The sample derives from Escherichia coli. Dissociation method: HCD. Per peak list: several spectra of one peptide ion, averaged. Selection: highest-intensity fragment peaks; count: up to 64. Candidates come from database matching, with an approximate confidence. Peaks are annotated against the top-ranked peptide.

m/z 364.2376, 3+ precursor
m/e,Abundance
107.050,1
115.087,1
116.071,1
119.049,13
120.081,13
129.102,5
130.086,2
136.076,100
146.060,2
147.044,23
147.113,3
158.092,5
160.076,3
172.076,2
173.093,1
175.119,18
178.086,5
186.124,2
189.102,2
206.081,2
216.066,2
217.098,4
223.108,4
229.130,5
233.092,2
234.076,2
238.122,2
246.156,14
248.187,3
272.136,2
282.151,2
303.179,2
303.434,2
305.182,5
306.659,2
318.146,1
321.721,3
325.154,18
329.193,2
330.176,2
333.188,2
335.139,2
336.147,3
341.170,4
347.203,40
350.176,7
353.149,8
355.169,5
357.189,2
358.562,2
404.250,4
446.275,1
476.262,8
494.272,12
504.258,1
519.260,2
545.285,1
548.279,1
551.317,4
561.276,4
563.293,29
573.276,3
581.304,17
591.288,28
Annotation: [(147.113, "y1"), (305.182, "y3"), (404.250, "y4"), (551.317, "y5"), (186.124, "b2"), (129.102, "y1-18"), (130.086, "y1-17"), (116.071, "y2-17^2+"), (358.562, "p-17^3+"), (120.081, "F immonium")]
Peptide call: KGKILFVGTK
Confidence in the match: fairly high
Modified residues: none
Elemental formula: C52H91N13O12
Matched intensity: 9%
Cleavages seen: 5 of 9
Organism: Escherichia coli
Stretches of unproven order: K1-G2, K3-L5, G8-T9